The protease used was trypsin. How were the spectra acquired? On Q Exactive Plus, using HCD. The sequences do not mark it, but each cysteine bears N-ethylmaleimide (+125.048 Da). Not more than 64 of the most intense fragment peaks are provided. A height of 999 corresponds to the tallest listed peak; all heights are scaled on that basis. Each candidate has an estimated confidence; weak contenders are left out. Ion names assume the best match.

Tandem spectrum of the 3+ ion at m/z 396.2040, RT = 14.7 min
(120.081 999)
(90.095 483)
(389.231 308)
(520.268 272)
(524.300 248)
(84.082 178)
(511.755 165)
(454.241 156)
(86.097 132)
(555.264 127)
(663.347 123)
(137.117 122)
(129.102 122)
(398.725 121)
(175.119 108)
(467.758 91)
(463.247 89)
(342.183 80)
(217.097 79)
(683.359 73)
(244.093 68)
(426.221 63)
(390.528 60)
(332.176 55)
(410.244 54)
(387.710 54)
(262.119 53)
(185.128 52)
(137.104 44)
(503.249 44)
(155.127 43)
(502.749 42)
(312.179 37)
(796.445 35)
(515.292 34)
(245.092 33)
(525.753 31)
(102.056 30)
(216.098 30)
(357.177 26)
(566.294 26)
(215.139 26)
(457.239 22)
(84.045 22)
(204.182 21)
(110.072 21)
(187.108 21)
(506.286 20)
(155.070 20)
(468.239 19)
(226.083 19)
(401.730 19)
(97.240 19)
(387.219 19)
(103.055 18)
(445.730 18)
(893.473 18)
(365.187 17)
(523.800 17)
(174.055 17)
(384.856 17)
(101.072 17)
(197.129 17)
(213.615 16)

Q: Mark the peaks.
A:
175.119: y1 +R
312.179: y2 +H
426.221: y3 +N
213.615: y3^2
555.264: y4 +E
683.359: y5 +K
342.183: y5^2
796.445: y6 +L
398.725: y6^2
463.247: y7^2 +E
520.268: y8^2 +N
262.119: b2 +FN
454.241: y7-H2O^2
511.755: y8-NH3^2
245.092: b2-NH3
390.528: parent-NH3^3
216.098: int. NE-CO
226.083: int. NE-H2O
244.093: int. NE
357.177: int. NEL
84.045: immonium E-H2O
84.082: immonium K-NH3
86.097: immonium L/I
102.056: immonium E
110.072: immonium H
120.081: immonium F

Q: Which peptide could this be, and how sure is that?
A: FNELKENHR (99%)